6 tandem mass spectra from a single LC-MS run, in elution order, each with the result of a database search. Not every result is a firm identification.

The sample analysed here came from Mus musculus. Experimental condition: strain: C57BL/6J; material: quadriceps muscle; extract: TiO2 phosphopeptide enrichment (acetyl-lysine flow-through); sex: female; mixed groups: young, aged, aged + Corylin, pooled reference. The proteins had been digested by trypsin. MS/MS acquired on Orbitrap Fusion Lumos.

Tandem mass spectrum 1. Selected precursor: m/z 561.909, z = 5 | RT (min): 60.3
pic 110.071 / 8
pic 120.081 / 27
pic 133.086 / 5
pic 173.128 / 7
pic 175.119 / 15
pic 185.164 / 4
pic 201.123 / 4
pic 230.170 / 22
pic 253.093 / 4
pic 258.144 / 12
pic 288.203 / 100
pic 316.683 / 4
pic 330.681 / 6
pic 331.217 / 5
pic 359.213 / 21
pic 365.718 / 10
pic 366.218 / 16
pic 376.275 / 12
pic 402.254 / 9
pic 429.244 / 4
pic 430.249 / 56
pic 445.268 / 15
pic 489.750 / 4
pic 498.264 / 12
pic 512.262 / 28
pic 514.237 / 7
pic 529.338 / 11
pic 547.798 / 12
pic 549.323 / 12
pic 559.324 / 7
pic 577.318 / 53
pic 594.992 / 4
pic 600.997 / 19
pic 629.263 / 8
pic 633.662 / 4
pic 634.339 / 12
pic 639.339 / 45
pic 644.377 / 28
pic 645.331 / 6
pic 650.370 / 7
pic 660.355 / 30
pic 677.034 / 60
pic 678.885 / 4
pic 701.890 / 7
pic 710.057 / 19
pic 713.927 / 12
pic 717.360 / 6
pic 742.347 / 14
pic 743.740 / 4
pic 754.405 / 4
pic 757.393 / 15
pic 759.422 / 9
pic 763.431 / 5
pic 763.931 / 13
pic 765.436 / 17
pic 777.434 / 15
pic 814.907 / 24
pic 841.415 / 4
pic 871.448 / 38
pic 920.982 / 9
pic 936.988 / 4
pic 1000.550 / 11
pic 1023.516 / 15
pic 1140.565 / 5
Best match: (tmt)-EAFTVIDQNRDGIIDK(tmt)EDLR (99%)
Ion assignments:
pic 110.071 / 8 <?>
pic 120.081 / 27 <imm F>
pic 133.086 / 5 <?>
pic 173.128 / 7 <int. TV-CO>
pic 175.119 / 15 <y1>
pic 185.164 / 4 <?>
pic 201.123 / 4 <int. TV>
pic 230.170 / 22 <intact tag>
pic 253.093 / 4 <?>
pic 258.144 / 12 <?>
pic 288.203 / 100 <y2>
pic 316.683 / 4 <?>
pic 330.681 / 6 <?>
pic 331.217 / 5 <a1>
pic 359.213 / 21 <b1>
pic 365.718 / 10 <?>
pic 366.218 / 16 <?>
pic 376.275 / 12 <?>
pic 402.254 / 9 <a2>
pic 429.244 / 4 <?>
pic 430.249 / 56 <b2>
pic 445.268 / 15 <y5^2>
pic 489.750 / 4 <?>
pic 498.264 / 12 <?>
pic 512.262 / 28 <?>
pic 514.237 / 7 <int. DQNR>
pic 529.338 / 11 <?>
pic 547.798 / 12 <?>
pic 549.323 / 12 <a3>
pic 559.324 / 7 <y7^2>
pic 577.318 / 53 <b3>
pic 594.992 / 4 <?>
pic 600.997 / 19 <y13^3>
pic 629.263 / 8 <?>
pic 633.662 / 4 <?>
pic 634.339 / 12 <?>
pic 639.339 / 45 <y14^3>
pic 644.377 / 28 <y9^2>
pic 645.331 / 6 <?>
pic 650.370 / 7 <?>
pic 660.355 / 30 <b4-H2O>
pic 677.034 / 60 <y15^3>
pic 678.885 / 4 <?>
pic 701.890 / 7 <y10^2>
pic 710.057 / 19 <y16^3>
pic 713.927 / 12 <?>
pic 717.360 / 6 <int. DK(tmt)ED>
pic 742.347 / 14 <?>
pic 743.740 / 4 <y17^3>
pic 754.405 / 4 <?>
pic 757.393 / 15 <?>
pic 759.422 / 9 <b5-H2O>
pic 763.431 / 5 <?>
pic 763.931 / 13 <?>
pic 765.436 / 17 <?>
pic 777.434 / 15 <b5>
pic 814.907 / 24 <?>
pic 841.415 / 4 <?>
pic 871.448 / 38 <?>
pic 920.982 / 9 <?>
pic 936.988 / 4 <?>
pic 1000.550 / 11 <?>
pic 1023.516 / 15 <?>
pic 1140.565 / 5 <?>

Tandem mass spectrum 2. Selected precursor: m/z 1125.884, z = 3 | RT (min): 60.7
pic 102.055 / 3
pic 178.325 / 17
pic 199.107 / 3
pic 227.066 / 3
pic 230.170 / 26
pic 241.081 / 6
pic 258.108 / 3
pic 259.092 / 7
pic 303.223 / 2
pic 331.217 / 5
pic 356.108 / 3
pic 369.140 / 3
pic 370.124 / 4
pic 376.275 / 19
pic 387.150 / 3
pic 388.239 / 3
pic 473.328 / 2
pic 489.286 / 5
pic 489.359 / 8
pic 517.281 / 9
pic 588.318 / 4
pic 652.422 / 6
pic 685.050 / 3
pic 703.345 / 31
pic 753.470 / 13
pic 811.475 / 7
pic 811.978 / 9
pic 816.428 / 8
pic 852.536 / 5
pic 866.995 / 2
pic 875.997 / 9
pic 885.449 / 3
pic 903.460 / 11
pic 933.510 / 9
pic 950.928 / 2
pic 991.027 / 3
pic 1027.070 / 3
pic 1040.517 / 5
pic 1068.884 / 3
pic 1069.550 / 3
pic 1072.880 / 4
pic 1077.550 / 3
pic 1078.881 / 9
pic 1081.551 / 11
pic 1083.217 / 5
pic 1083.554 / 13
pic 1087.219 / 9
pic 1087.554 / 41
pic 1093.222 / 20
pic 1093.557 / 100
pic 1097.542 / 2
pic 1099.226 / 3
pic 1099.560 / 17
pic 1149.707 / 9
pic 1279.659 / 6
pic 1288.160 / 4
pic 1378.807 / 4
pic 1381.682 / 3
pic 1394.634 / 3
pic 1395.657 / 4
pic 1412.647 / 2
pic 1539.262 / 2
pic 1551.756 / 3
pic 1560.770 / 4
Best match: (tmt)-TGEADLSHT(ph)SSDDESRAGTPSLVTYLK(tmt) (35%); alternatively (tmt)-TGEADLSHTS(ph)SDDESRAGTPSLVTYLK(tmt) (35%); alternatively (tmt)-TGEADLSHTSS(ph)DDESRAGTPSLVTYLK(tmt) (30%)
Ion assignments, taking the likeliest candidate:
pic 102.055 / 3 <imm E>
pic 178.325 / 17 <?>
pic 199.107 / 3 <?>
pic 227.066 / 3 <?>
pic 230.170 / 26 <intact tag>
pic 241.081 / 6 <?>
pic 258.108 / 3 <int. GEA>
pic 259.092 / 7 <?>
pic 303.223 / 2 <a1>
pic 331.217 / 5 <b1>
pic 356.108 / 3 <?>
pic 369.140 / 3 <?>
pic 370.124 / 4 <?>
pic 376.275 / 19 <y1>
pic 387.150 / 3 <?>
pic 388.239 / 3 <b2>
pic 473.328 / 2 <?>
pic 489.286 / 5 <a3>
pic 489.359 / 8 <y2>
pic 517.281 / 9 <b3>
pic 588.318 / 4 <b4>
pic 652.422 / 6 <y3>
pic 685.050 / 3 <?>
pic 703.345 / 31 <b5>
pic 753.470 / 13 <y4>
pic 811.475 / 7 <y13^2>
pic 811.978 / 9 <y13^2+i>
pic 816.428 / 8 <b6>
pic 852.536 / 5 <y5>
pic 866.995 / 2 <y14-H2O^2>
pic 875.997 / 9 <y14^2>
pic 885.449 / 3 <b7-H2O>
pic 903.460 / 11 <b7>
pic 933.510 / 9 <y15^2>
pic 950.928 / 2 <?>
pic 991.027 / 3 <y16^2>
pic 1027.070 / 3 <?>
pic 1040.517 / 5 <b8>
pic 1068.884 / 3 <?>
pic 1069.550 / 3 <y18-NH3^2>
pic 1072.880 / 4 <?>
pic 1077.550 / 3 <?>
pic 1078.881 / 9 <?>
pic 1081.551 / 11 <?>
pic 1083.217 / 5 <?>
pic 1083.554 / 13 <?>
pic 1087.219 / 9 <?>
pic 1087.554 / 41 <?>
pic 1093.222 / 20 <precursor-H3PO4^3>
pic 1093.557 / 100 <?>
pic 1097.542 / 2 <?>
pic 1099.226 / 3 <?>
pic 1099.560 / 17 <?>
pic 1149.707 / 9 <y8>
pic 1279.659 / 6 <?>
pic 1288.160 / 4 <y22-H3PO4^2>
pic 1378.807 / 4 <y11>
pic 1381.682 / 3 <?>
pic 1394.634 / 3 <?>
pic 1395.657 / 4 <?>
pic 1412.647 / 2 <b12-H3PO4>
pic 1539.262 / 2 <?>
pic 1551.756 / 3 <?>
pic 1560.770 / 4 <?>

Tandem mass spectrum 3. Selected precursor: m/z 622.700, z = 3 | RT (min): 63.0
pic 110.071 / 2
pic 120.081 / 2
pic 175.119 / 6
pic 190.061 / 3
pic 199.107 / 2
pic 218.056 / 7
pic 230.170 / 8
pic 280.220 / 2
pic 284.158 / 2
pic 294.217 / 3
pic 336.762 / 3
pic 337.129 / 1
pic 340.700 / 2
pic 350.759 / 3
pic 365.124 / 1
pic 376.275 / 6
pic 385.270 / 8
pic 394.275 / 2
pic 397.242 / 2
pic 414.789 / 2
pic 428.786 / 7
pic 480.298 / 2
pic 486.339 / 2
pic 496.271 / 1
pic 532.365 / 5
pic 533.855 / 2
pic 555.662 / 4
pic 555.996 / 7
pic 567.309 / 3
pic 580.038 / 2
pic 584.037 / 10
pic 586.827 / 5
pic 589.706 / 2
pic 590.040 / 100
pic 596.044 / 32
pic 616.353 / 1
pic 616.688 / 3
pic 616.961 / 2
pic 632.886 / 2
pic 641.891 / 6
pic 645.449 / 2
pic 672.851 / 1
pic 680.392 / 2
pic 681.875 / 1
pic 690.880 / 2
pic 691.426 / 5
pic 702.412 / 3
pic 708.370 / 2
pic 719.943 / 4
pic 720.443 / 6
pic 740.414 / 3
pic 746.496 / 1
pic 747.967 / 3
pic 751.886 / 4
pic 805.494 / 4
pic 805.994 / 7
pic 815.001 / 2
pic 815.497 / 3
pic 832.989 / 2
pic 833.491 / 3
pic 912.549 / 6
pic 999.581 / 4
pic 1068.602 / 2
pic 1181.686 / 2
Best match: (tmt)-K(tmt)LS(ph)SPLSEVIVR (85%); alternatively (tmt)-K(tmt)LSS(ph)PLSEVIVR (15%)
Ion assignments, taking the likeliest candidate:
pic 110.071 / 2 <?>
pic 120.081 / 2 <?>
pic 175.119 / 6 <y1>
pic 190.061 / 3 <?>
pic 199.107 / 2 <?>
pic 218.056 / 7 <?>
pic 230.170 / 8 <intact tag>
pic 280.220 / 2 <?>
pic 284.158 / 2 <?>
pic 294.217 / 3 <b1^2>
pic 336.762 / 3 <?>
pic 337.129 / 1 <?>
pic 340.700 / 2 <?>
pic 350.759 / 3 <b2^2>
pic 365.124 / 1 <?>
pic 376.275 / 6 <?>
pic 385.270 / 8 <b3-H3PO4^2>
pic 394.275 / 2 <?>
pic 397.242 / 2 <?>
pic 414.789 / 2 <?>
pic 428.786 / 7 <b4-H3PO4^2>
pic 480.298 / 2 <?>
pic 486.339 / 2 <y4>
pic 496.271 / 1 <?>
pic 532.365 / 5 <?>
pic 533.855 / 2 <b6-H3PO4^2>
pic 555.662 / 4 <?>
pic 555.996 / 7 <?>
pic 567.309 / 3 <?>
pic 580.038 / 2 <?>
pic 584.037 / 10 <?>
pic 586.827 / 5 <?>
pic 589.706 / 2 <?>
pic 590.040 / 100 <precursor-H3PO4^3>
pic 596.044 / 32 <?>
pic 616.353 / 1 <?>
pic 616.688 / 3 <?>
pic 616.961 / 2 <?>
pic 632.886 / 2 <?>
pic 641.891 / 6 <b8-H3PO4^2>
pic 645.449 / 2 <?>
pic 672.851 / 1 <?>
pic 680.392 / 2 <?>
pic 681.875 / 1 <b8-H2O^2>
pic 690.880 / 2 <b8^2>
pic 691.426 / 5 <b9-H3PO4^2>
pic 702.412 / 3 <y6>
pic 708.370 / 2 <?>
pic 719.943 / 4 <?>
pic 720.443 / 6 <?>
pic 740.414 / 3 <b9^2>
pic 746.496 / 1 <?>
pic 747.967 / 3 <b10-H3PO4^2>
pic 751.886 / 4 <?>
pic 805.494 / 4 <?>
pic 805.994 / 7 <?>
pic 815.001 / 2 <?>
pic 815.497 / 3 <y7>
pic 832.989 / 2 <?>
pic 833.491 / 3 <?>
pic 912.549 / 6 <y8>
pic 999.581 / 4 <y9>
pic 1068.602 / 2 <y10-H3PO4>
pic 1181.686 / 2 <y11-H3PO4>

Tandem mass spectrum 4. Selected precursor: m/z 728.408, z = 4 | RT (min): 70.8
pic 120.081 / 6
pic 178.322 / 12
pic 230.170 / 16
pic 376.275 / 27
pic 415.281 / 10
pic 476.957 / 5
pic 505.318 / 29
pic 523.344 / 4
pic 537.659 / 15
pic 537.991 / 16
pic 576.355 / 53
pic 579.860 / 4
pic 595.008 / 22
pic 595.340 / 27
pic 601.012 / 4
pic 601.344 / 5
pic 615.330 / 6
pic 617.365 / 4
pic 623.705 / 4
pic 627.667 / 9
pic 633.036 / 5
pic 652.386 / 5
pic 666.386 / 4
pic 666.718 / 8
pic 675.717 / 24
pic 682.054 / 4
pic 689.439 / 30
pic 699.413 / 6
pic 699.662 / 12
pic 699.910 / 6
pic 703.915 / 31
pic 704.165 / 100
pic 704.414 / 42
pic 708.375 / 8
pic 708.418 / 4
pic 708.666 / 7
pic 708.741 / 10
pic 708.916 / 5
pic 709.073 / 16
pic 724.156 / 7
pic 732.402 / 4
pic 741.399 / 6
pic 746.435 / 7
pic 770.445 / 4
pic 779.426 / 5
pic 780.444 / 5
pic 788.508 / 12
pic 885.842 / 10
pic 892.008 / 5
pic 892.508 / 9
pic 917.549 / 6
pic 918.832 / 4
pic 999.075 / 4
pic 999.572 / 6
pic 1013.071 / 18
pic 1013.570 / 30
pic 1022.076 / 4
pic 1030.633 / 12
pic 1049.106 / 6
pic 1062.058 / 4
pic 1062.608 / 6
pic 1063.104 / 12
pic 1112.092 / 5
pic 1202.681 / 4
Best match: (tmt)-K(tmt)LELSENRIS(ph)GDLEVLAEK(tmt) (90%); alternatively (tmt)-K(tmt)LELS(ph)ENRISGDLEVLAEK(tmt) (5%)
Ion assignments, taking the likeliest candidate:
pic 120.081 / 6 <?>
pic 178.322 / 12 <?>
pic 230.170 / 16 <intact tag>
pic 376.275 / 27 <y1>
pic 415.281 / 10 <b3^2>
pic 476.957 / 5 <b8^3>
pic 505.318 / 29 <y2>
pic 523.344 / 4 <?>
pic 537.659 / 15 <?>
pic 537.991 / 16 <?>
pic 576.355 / 53 <y3>
pic 579.860 / 4 <b6^2>
pic 595.008 / 22 <?>
pic 595.340 / 27 <?>
pic 601.012 / 4 <?>
pic 601.344 / 5 <?>
pic 615.330 / 6 <?>
pic 617.365 / 4 <?>
pic 623.705 / 4 <?>
pic 627.667 / 9 <b12^3>
pic 633.036 / 5 <?>
pic 652.386 / 5 <?>
pic 666.386 / 4 <?>
pic 666.718 / 8 <?>
pic 675.717 / 24 <?>
pic 682.054 / 4 <?>
pic 689.439 / 30 <y4>
pic 699.413 / 6 <?>
pic 699.662 / 12 <?>
pic 699.910 / 6 <?>
pic 703.915 / 31 <precursor-H3PO4^4>
pic 704.165 / 100 <precursor-H3PO4^4+i>
pic 704.414 / 42 <precursor-H3PO4^4+2i>
pic 708.375 / 8 <b14^3>
pic 708.418 / 4 <?>
pic 708.666 / 7 <?>
pic 708.741 / 10 <?>
pic 708.916 / 5 <?>
pic 709.073 / 16 <?>
pic 724.156 / 7 <precursor-NH3^4>
pic 732.402 / 4 <?>
pic 741.399 / 6 <b15^3>
pic 746.435 / 7 <?>
pic 770.445 / 4 <?>
pic 779.426 / 5 <?>
pic 780.444 / 5 <?>
pic 788.508 / 12 <y5>
pic 885.842 / 10 <?>
pic 892.008 / 5 <b12-H3PO4^2>
pic 892.508 / 9 <b12-H3PO4^2+i>
pic 917.549 / 6 <y6>
pic 918.832 / 4 <?>
pic 999.075 / 4 <?>
pic 999.572 / 6 <?>
pic 1013.071 / 18 <b14-H3PO4^2>
pic 1013.570 / 30 <b14-H3PO4^2+i>
pic 1022.076 / 4 <?>
pic 1030.633 / 12 <y7>
pic 1049.106 / 6 <?>
pic 1062.058 / 4 <b14^2>
pic 1062.608 / 6 <b15-H3PO4^2>
pic 1063.104 / 12 <b15-H3PO4^2+i>
pic 1112.092 / 5 <?>
pic 1202.681 / 4 <y9>

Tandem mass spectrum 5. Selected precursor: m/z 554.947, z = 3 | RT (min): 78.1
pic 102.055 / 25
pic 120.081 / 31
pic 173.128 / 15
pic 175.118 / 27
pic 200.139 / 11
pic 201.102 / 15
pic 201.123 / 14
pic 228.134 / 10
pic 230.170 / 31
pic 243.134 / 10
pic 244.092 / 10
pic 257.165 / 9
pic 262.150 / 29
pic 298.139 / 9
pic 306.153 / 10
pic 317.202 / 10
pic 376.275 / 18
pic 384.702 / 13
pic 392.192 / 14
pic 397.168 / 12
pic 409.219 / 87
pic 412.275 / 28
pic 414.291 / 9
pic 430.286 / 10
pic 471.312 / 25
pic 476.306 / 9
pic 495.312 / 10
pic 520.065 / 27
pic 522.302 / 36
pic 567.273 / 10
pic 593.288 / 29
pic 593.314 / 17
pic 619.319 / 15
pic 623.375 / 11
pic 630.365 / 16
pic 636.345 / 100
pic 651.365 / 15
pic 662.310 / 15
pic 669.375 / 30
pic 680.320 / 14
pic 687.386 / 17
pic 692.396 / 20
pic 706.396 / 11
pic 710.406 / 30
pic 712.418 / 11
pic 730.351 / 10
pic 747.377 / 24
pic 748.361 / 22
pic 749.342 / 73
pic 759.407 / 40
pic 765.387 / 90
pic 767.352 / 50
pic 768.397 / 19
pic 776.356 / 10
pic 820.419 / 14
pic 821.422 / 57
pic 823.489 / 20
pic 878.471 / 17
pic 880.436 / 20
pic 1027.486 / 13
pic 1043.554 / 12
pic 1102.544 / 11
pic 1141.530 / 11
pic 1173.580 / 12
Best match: (tmt)-S(ph)LTSSLENIFSR (60%); alternatively (tmt)-SLT(ph)SSLENIFSR (40%)
Ion assignments, taking the likeliest candidate:
pic 102.055 / 25 <imm E>
pic 120.081 / 31 <imm F>
pic 173.128 / 15 <int. SL-CO>
pic 175.118 / 27 <y1>
pic 200.139 / 11 <int. NI-CO>
pic 201.102 / 15 <?>
pic 201.123 / 14 <int. SL>
pic 228.134 / 10 <int. NI>
pic 230.170 / 31 <intact tag>
pic 243.134 / 10 <int. LE>
pic 244.092 / 10 <int. EN>
pic 257.165 / 9 <?>
pic 262.150 / 29 <y2>
pic 298.139 / 9 <?>
pic 306.153 / 10 <?>
pic 317.202 / 10 <?>
pic 376.275 / 18 <?>
pic 384.702 / 13 <?>
pic 392.192 / 14 <y3-NH3>
pic 397.168 / 12 <b1>
pic 409.219 / 87 <y3>
pic 412.275 / 28 <b2-H3PO4>
pic 414.291 / 9 <?>
pic 430.286 / 10 <?>
pic 471.312 / 25 <?>
pic 476.306 / 9 <?>
pic 495.312 / 10 <?>
pic 520.065 / 27 <?>
pic 522.302 / 36 <y4>
pic 567.273 / 10 <?>
pic 593.288 / 29 <b3-H2O>
pic 593.314 / 17 <?>
pic 619.319 / 15 <y5-NH3>
pic 623.375 / 11 <?>
pic 630.365 / 16 <?>
pic 636.345 / 100 <y5>
pic 651.365 / 15 <?>
pic 662.310 / 15 <?>
pic 669.375 / 30 <?>
pic 680.320 / 14 <b4-H2O>
pic 687.386 / 17 <b5-H3PO4>
pic 692.396 / 20 <?>
pic 706.396 / 11 <?>
pic 710.406 / 30 <?>
pic 712.418 / 11 <?>
pic 730.351 / 10 <?>
pic 747.377 / 24 <y6-H2O>
pic 748.361 / 22 <y6-NH3>
pic 749.342 / 73 <?>
pic 759.407 / 40 <?>
pic 765.387 / 90 <y6>
pic 767.352 / 50 <b5-H2O>
pic 768.397 / 19 <?>
pic 776.356 / 10 <?>
pic 820.419 / 14 <?>
pic 821.422 / 57 <?>
pic 823.489 / 20 <?>
pic 878.471 / 17 <y7>
pic 880.436 / 20 <b6-H2O>
pic 1027.486 / 13 <b7>
pic 1043.554 / 12 <b8-H3PO4>
pic 1102.544 / 11 <?>
pic 1141.530 / 11 <b8>
pic 1173.580 / 12 <?>

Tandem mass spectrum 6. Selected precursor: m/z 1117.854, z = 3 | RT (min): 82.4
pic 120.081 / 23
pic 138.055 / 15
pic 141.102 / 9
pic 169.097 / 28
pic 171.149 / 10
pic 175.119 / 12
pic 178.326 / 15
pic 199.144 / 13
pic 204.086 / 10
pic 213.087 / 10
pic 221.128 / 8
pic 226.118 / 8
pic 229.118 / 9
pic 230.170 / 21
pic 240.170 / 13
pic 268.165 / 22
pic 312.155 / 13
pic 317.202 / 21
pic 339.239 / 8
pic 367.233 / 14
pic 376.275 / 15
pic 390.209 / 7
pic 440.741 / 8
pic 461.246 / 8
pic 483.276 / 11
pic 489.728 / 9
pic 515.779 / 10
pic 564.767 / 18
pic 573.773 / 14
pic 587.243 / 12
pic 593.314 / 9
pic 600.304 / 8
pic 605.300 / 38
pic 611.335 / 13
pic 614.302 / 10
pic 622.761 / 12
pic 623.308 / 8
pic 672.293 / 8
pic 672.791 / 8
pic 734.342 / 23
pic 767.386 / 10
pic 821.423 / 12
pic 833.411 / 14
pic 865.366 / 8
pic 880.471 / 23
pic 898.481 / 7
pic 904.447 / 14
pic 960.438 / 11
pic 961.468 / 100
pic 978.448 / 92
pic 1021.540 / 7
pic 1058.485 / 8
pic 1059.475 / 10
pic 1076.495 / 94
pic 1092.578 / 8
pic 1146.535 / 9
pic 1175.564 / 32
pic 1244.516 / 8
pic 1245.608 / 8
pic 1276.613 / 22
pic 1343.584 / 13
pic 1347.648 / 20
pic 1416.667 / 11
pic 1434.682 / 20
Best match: (tmt)-SPS(ph)QSS(ph)LPAVVVETFSATVNGAVEGSAGTGR (40%); alternatively (tmt)-SPS(ph)QS(ph)SLPAVVVETFSATVNGAVEGSAGTGR (30%); alternatively (tmt)-SPSQS(ph)S(ph)LPAVVVETFSATVNGAVEGSAGTGR (15%)
Ion assignments, taking the likeliest candidate:
pic 120.081 / 23 <imm F>
pic 138.055 / 15 <?>
pic 141.102 / 9 <int. PA-CO>
pic 169.097 / 28 <int. PA>
pic 171.149 / 10 <int. VV-CO>
pic 175.119 / 12 <y1>
pic 178.326 / 15 <?>
pic 199.144 / 13 <int. VV>
pic 204.086 / 10 <?>
pic 213.087 / 10 <?>
pic 221.128 / 8 <?>
pic 226.118 / 8 <?>
pic 229.118 / 9 <int. VE>
pic 230.170 / 21 <intact tag>
pic 240.170 / 13 <?>
pic 268.165 / 22 <int. PAV>
pic 312.155 / 13 <?>
pic 317.202 / 21 <b1>
pic 339.239 / 8 <?>
pic 367.233 / 14 <int. PAVV>
pic 376.275 / 15 <?>
pic 390.209 / 7 <y4>
pic 440.741 / 8 <?>
pic 461.246 / 8 <y5>
pic 483.276 / 11 <b3-H3PO4>
pic 489.728 / 9 <?>
pic 515.779 / 10 <?>
pic 564.767 / 18 <?>
pic 573.773 / 14 <?>
pic 587.243 / 12 <?>
pic 593.314 / 9 <?>
pic 600.304 / 8 <?>
pic 605.300 / 38 <y7>
pic 611.335 / 13 <b4-H3PO4>
pic 614.302 / 10 <?>
pic 622.761 / 12 <?>
pic 623.308 / 8 <?>
pic 672.293 / 8 <?>
pic 672.791 / 8 <?>
pic 734.342 / 23 <y8>
pic 767.386 / 10 <?>
pic 821.423 / 12 <?>
pic 833.411 / 14 <y9>
pic 865.366 / 8 <b6-H3PO4>
pic 880.471 / 23 <?>
pic 898.481 / 7 <?>
pic 904.447 / 14 <y10>
pic 960.438 / 11 <?>
pic 961.468 / 100 <y11>
pic 978.448 / 92 <b7-H3PO4>
pic 1021.540 / 7 <?>
pic 1058.485 / 8 <y12-NH3>
pic 1059.475 / 10 <?>
pic 1076.495 / 94 <?>
pic 1092.578 / 8 <?>
pic 1146.535 / 9 <b9-H3PO4>
pic 1175.564 / 32 <?>
pic 1244.516 / 8 <b9>
pic 1245.608 / 8 <b10-H3PO4>
pic 1276.613 / 22 <?>
pic 1343.584 / 13 <b10>
pic 1347.648 / 20 <?>
pic 1416.667 / 11 <y16-NH3>
pic 1434.682 / 20 <?>